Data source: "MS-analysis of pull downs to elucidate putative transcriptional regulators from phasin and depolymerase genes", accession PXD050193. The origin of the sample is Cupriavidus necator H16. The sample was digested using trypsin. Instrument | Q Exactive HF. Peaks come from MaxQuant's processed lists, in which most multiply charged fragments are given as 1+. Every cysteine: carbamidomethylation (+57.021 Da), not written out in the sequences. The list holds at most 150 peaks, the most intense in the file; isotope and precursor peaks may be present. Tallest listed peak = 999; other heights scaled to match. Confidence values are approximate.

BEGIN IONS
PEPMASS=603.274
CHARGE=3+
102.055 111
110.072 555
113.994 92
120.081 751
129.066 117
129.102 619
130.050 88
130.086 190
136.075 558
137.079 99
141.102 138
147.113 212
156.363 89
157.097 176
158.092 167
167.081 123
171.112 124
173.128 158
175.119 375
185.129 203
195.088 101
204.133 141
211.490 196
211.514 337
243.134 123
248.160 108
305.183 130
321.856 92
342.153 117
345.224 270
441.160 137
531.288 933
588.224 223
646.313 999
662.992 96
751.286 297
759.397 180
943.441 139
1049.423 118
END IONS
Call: MDHGFYPSNLDGEGLR
Reliability: very strong, 99%
Molecular formula: C78H114N22O26S | Share of listed intensity explained: 65% | Taxon: Cupriavidus necator | Measured neutral mass: 1806.800 Da | Order taken from the database: M1-G4, P7-N9, G12-E13, G14-L15
Fragment ions:
y1	175.119
y3	345.224
y5	531.288
y6	646.313
y7	759.397
b4	441.160
b5	588.224
b6	751.286
b9	1049.423
y1-NH3	158.092
y9-NH3	943.441
GL internal	171.112
HG internal	195.088
HGF internal	342.153
immonium E	102.055
immonium H	110.072
immonium F	120.081
immonium Y	136.075
immonium Y isotope	137.079